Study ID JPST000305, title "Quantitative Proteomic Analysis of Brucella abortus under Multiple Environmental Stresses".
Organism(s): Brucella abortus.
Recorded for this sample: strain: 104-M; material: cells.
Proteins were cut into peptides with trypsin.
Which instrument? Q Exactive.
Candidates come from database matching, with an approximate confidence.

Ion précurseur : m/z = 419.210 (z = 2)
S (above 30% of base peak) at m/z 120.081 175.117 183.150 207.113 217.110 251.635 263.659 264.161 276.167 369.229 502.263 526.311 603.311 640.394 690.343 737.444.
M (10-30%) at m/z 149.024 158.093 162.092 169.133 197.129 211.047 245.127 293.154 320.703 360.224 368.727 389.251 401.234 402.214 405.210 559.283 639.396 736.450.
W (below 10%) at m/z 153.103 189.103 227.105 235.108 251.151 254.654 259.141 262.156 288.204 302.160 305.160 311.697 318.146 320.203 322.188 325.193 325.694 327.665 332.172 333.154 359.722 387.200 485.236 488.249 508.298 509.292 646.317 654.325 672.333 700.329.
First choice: FSTPETR 99%
Modified residues: none
Elemental formula: C36H56N10O13
Share of listed intensity explained: 46%
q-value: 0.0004
From protein: Parvulin-like PPIase (BruAb1_1145, Q57D00)
Protein's organism: Brucella abortus
What each peak is:
* 175.117 = y(1)
* 276.167 = y(2)
* 405.210 = y(3)
* 502.263 = y(4)
* 251.635 = y(4)++
* 603.311 = y(5)
* 302.160 = y(5)++
* 690.343 = y(6)
* 235.108 = b(2)
* 158.093 = y(1)-NH3
* 259.141 = y(2)-NH3
* 387.200 = y(3)-H2O
* 485.236 = y(4)-NH3
* 293.154 = y(5)-H2O++
* 672.333 = y(6)-H2O
* 318.146 = b(3)-H2O
* 207.113 = a(2)
* 227.105 = int(PE)
* 120.081 = immonium F
Further peaks fit a co-eluting peptide: VPLHTLR, charge 2, m/z 418.26; its peaks: b(2) 197.129, y(2) 288.204, y(3) 389.251, y(4) 526.311, y(5) 639.396, y(6) 736.450